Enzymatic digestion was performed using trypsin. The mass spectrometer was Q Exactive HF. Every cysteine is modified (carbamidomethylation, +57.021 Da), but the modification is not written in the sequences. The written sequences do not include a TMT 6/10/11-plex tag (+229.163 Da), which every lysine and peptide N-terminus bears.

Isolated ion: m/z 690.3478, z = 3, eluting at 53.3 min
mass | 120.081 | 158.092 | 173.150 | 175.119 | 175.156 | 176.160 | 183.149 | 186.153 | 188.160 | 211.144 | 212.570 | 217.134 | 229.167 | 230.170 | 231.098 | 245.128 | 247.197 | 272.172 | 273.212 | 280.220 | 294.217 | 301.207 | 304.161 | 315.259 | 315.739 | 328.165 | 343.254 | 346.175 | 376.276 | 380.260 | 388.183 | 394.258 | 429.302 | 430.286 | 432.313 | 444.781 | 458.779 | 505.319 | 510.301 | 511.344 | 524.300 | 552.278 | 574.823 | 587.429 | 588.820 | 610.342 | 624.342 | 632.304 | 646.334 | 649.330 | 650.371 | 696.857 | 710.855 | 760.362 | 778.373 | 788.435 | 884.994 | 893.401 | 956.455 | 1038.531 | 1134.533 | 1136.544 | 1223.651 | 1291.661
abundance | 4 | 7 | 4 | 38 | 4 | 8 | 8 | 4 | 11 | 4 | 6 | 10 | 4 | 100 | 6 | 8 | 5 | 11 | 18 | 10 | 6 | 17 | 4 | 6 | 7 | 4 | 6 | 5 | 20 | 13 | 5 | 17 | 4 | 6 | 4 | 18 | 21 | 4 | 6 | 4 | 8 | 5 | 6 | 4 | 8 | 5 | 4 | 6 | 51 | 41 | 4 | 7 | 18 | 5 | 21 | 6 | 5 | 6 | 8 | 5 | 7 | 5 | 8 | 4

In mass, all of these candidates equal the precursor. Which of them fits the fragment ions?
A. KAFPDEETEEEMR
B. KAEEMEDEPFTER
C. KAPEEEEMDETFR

Choose B, KAEEMEDEPFTER. b and y ions matched to peaks: 3 for A, 15 for B and 4 for C.

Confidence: 0.99
Annotation: 175.119 [y1] | 304.161 [y2] | 552.278 [y4] | 649.330 [y5] | 778.373 [y6] | 893.401 [y7] | 587.429 [b1] | 294.217 [b1(2+)] | 394.258 [b3(2+)] | 458.779 [b4(2+)] | 524.300 [b5(2+)] | 588.820 [b6(2+)] | 1291.661 [b7] | 646.334 [b7(2+)] | 710.855 [b8(2+)] | 158.092 [y1-NH3] | 388.183 [y3-NH3] | 632.304 [y5-NH3] | 760.362 [y6-H2O] | 217.134 [internal PF-CO] | 231.098 [internal TE] | 245.128 [internal PF] | 328.165 [internal PFT-H2O] | 346.175 [internal PFT] | 120.081 [imm. F] | 230.170 [cleaved tag]